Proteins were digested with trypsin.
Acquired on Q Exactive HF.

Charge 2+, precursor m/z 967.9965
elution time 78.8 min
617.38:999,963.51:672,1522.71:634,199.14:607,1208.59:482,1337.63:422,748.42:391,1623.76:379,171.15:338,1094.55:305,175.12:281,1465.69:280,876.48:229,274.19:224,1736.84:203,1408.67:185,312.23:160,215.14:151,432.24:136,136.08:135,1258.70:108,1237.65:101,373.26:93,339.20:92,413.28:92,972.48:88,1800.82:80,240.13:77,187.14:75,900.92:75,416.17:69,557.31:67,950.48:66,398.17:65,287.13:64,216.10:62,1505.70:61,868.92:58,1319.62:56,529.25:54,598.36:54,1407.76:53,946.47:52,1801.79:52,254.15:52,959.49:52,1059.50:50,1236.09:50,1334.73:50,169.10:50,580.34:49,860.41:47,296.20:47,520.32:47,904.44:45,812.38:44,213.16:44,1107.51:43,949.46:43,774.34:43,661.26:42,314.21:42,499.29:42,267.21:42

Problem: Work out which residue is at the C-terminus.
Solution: Arginine [R].

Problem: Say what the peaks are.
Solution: y(5) (617.38) | y(8) (963.51) | y(14) (1522.71) | b(2) (199.14) | y(10) (1208.59) | y(11) (1337.63) | y(6) (748.42) | y(15) (1623.76) | a(2) (171.15) | y(9) (1094.55) | y(1) (175.12) | y(13) (1465.69) | y(7) (876.48) | y(2) (274.19) | y(16) (1736.84) | y(12) (1408.67) | b(3) (312.23) | int LT (215.14) | y(3) (373.26) | b(4) (413.28) | b(10) (972.48) | int LT-CO (187.14) | int TGGA (287.13) | int SQ (216.10) | y(14)-NH3 (1505.70) | y(11)-H2O (1319.62) | b(7) (598.36) | y(8)-NH3 (946.47) | b(11) (1059.50) | b(7)-H2O (580.34) | y(16)-NH3++ (860.41) | int VLT-H2O (296.20) | y(4) (520.32) | y(15)++ (812.38) | int VL (213.16) | int VLT (314.21)

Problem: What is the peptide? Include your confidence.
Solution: VVLTGGAENMSQMPFVVR, probability 0.99